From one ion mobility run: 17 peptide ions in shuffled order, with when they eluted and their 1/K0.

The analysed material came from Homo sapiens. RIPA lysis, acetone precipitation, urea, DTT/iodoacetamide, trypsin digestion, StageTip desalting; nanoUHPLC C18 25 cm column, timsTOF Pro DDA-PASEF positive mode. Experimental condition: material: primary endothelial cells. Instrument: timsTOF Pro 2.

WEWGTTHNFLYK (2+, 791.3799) RT 39.6 min; 1/K0 = 1.072
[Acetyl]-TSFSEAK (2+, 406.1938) RT 9.9 min; 1/K0 = 0.775
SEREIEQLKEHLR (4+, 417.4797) RT 16.7 min; 1/K0 = 0.701
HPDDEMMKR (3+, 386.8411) RT 6.8 min; 1/K0 = 0.727
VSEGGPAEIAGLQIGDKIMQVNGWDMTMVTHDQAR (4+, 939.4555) RT 58.0 min; 1/K0 = 1.120
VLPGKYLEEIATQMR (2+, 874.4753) RT 50.1 min; 1/K0 = 1.140
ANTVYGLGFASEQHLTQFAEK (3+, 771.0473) RT 43.9 min; 1/K0 = 0.927
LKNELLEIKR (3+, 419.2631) RT 18.5 min; 1/K0 = 0.735
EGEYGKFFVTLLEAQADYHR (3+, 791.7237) RT 55.4 min; 1/K0 = 1.036
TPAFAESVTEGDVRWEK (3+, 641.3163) RT 32.3 min; 1/K0 = 0.922
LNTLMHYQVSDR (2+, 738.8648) RT 21.0 min; 1/K0 = 1.008
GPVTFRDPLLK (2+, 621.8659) RT 32.9 min; 1/K0 = 0.929
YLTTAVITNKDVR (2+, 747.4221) RT 21.9 min; 1/K0 = 1.088
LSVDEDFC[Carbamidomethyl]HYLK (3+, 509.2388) RT 36.4 min; 1/K0 = 0.780
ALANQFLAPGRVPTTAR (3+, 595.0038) RT 31.6 min; 1/K0 = 0.868
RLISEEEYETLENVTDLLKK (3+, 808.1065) RT 54.5 min; 1/K0 = 1.061
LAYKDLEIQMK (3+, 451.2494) RT 29.8 min; 1/K0 = 0.805